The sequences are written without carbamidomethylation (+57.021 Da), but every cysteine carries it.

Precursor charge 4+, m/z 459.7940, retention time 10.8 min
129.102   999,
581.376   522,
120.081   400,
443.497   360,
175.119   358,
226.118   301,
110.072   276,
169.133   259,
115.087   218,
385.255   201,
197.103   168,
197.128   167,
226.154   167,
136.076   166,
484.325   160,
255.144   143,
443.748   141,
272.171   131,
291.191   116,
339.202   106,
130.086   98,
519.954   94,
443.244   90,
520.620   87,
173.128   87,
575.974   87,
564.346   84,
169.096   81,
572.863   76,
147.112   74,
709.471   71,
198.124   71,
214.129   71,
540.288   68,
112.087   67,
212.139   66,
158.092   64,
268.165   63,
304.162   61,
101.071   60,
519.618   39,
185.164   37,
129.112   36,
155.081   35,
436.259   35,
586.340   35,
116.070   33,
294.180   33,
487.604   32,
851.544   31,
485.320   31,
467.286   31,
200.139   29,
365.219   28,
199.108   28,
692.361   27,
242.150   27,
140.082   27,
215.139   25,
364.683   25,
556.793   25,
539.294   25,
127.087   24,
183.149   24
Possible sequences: {"PQLKPKPPVAAKPVIPR": 0.99}
Mods: none
Calculated mass: 1835.1509 Da
Mass error: -2.2 ppm
Species: Homo sapiens
Stretches of unproven order: P1-Q2, K4-P5, P7-V9
Peaks accounted for: y5 581.376; y1 175.119; b2 226.118; y3 385.255; y4 484.325; y2-17 255.144; y2 272.171; y5^2 291.191; b3 339.202; b5 564.346; y11^2 572.863; y6 709.471; a2 198.124; immonium R-17 112.087; y1-17 158.092; int(PVA) 268.165; immonium Q 101.071; immonium R 129.112; int(PPV) 294.180; y8 851.544; int(PPVA) 365.219; int(VAA) 242.150

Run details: This one is from Homo sapiens. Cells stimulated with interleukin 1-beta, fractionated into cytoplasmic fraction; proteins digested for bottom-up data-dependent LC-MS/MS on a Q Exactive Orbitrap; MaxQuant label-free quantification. Experimental condition: strain: HUVEC (primary human umbilical vein endothelial cells); material: endothelial cells; treatment: interleukin 1-beta; extract: cytoplasmic fraction; method: Q Exactive, data-dependent acquisition, label-free. The enzyme used for digestion was trypsin. The method of fragmentation was HCD.